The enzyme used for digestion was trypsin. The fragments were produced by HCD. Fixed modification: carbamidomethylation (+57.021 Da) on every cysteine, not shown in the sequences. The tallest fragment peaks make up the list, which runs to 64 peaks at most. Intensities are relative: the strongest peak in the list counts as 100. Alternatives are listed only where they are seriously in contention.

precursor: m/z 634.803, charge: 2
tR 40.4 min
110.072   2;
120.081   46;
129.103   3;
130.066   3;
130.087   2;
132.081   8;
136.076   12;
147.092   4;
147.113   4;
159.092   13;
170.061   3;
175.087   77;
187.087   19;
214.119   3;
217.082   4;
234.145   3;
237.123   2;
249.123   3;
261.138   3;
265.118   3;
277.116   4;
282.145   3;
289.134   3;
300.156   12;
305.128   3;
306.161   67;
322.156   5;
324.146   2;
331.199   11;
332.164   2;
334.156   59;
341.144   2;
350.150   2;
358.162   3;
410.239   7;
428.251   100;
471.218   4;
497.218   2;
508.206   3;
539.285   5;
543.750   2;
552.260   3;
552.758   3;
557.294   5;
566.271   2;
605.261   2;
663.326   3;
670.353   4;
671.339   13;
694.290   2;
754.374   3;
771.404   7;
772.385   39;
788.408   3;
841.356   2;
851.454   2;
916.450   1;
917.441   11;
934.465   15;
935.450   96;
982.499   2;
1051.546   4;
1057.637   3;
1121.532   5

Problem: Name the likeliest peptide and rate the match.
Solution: FWYTNQ[Deamidated]PPSK, probability 0.95

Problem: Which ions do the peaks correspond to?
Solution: 120.081: imm. F, 129.103: y1-H2O, 130.087: y1-NH3, 136.076: imm. Y, 147.113: y1, 159.092: imm. W, 234.145: y2, 237.123: internal YT-CO, 265.118: internal YT, 282.145: internal PPS, 306.161: a2, 322.156: internal WY-CO, 331.199: y3, 334.156: b2, 341.144: internal NQ[Deamidated]P, 350.150: internal WY, 410.239: y4-H2O, 428.251: y4, 497.218: b3, 508.206: internal YTNQ[Deamidated], 539.285: y5-H2O, 552.260: y9-H2O^2, 552.758: y9-NH3^2, 557.294: y5, 671.339: y6, 754.374: y7-H2O, 772.385: y7, 841.356: b6, 917.441: y8-H2O, 935.450: y8, 1121.532: y9